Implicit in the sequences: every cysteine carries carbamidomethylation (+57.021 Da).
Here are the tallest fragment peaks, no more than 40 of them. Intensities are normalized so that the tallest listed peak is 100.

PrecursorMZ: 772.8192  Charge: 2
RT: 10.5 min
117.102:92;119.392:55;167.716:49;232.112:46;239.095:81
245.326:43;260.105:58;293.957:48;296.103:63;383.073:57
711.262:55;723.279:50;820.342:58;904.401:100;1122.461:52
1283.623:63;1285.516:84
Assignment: VCYADCDRPTCK
Conf.: 90%
Formula: C61H97N19O22S3; Precursor error: +1.3 ppm; Matched intensity: 28%; Bonds covered: 3 of 11
Explained peaks: 1285.516 y10+; 260.105 b2+; 1122.461 y9+; 723.279 y11++; 232.112 a2+

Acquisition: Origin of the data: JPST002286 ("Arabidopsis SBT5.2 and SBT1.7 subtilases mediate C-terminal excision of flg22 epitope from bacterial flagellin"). Sample details: organism: Arabidopsis thaliana; strain: Columbia; material: native 2D gel piece of submerged culture medium; genotype: wild type; medium: B5 liquid medium with 1% sucrose; extract: in-gel Lys-C/trypsin digest. The protease used was trypsin. Run on Q Exactive, fragmented with HCD.